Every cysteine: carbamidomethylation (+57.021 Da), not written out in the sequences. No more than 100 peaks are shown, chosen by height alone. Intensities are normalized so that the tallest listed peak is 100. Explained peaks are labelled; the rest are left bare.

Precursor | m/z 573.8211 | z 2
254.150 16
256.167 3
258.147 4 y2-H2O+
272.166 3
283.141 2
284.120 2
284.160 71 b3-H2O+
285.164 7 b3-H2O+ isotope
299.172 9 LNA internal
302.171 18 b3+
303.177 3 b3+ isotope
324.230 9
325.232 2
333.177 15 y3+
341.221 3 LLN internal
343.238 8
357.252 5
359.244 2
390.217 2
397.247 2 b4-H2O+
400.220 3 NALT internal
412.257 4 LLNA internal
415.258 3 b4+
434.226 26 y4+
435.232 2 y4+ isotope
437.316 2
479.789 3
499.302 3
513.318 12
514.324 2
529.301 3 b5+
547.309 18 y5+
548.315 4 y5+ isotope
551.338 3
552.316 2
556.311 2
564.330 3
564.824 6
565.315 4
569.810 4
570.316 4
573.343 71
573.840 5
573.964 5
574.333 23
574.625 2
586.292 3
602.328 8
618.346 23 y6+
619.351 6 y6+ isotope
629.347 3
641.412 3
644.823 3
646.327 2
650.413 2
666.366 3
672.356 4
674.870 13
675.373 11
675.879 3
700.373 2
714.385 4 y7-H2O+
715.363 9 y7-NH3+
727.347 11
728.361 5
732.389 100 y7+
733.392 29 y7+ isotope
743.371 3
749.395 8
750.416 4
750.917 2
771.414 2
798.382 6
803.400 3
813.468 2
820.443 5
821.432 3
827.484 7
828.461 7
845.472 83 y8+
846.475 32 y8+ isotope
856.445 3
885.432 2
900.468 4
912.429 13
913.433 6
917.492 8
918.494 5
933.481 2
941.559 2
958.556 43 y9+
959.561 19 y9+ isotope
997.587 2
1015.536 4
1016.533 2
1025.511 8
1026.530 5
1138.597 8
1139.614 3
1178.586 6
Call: STLLNALTGEK
Estimated confidence: 99%
PTMs: none | Mass error: -1.4 ppm | Explained intensity: 56% | Taxon: Myxococcus xanthus | Stretches of unproven order: S1-T2, G9-K11

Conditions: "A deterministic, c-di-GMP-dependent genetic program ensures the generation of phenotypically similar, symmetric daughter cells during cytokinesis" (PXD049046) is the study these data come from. Sample organism: Myxococcus xanthus. Conditions of this sample: material: cells; treatment: biotin 100 µM and cephalexin 35 µg/ml; time: 4 h; medium: 1% CTT liquid medium; extract: streptavidin enrichment of biotinylated proteins, on-bead tryptic digest. Peptides were produced with trypsin as the protease. Mass spectrometer: Orbitrap Exploris 480. Fragmentation method: HCD.